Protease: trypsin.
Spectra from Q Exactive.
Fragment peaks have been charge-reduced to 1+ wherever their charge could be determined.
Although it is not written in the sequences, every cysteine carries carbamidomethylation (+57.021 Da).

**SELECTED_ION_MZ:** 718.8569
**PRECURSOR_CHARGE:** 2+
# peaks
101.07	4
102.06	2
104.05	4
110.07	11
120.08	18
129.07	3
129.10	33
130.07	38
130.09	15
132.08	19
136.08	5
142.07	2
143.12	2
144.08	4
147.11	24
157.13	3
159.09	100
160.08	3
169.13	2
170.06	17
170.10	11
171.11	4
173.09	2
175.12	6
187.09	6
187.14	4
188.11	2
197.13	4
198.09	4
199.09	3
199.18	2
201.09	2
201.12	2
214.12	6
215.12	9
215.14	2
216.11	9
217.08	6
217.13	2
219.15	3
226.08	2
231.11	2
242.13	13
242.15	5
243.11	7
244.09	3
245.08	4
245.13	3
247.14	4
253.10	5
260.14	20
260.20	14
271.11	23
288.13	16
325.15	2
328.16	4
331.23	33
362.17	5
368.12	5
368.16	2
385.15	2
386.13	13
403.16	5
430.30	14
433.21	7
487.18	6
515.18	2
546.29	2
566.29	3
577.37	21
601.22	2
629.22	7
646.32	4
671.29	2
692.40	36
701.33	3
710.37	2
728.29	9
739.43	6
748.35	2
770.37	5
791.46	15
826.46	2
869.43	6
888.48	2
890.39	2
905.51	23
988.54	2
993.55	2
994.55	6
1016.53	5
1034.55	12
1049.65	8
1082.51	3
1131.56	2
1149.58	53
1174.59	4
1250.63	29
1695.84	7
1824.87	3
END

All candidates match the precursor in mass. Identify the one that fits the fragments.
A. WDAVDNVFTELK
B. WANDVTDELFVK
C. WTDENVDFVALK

Candidate C: WTDENVDFVALK. Matching b and y ions: 3 for A, 3 for B and 13 for C.

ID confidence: very high, 99%
Peak labels:
159.09,immonium W
1149.58,y10
692.40,y6
129.10,y1-18
331.23,y3
1250.63,y11
147.11,y1
905.51,y8
577.37,y5
260.14,a2
120.08,immonium F
288.13,b2
791.46,y7
130.09,y1-17
260.20,y2
430.30,y4
1034.55,y9
728.29,b6-17
629.22,b5-17
433.21,internal DFVA
214.12,internal NV
217.08,internal TD
1016.53,y9-18
362.17,internal VDF
403.16,b3
171.11,internal VA
247.14,internal FV
245.08,internal DE
219.15,internal FV-28
244.09,internal EN
566.29,y10-18^2
226.08,internal EN-18
143.12,internal VA-28
1131.56,y10-18
102.06,immonium E
385.15,b3-18
888.48,y8-17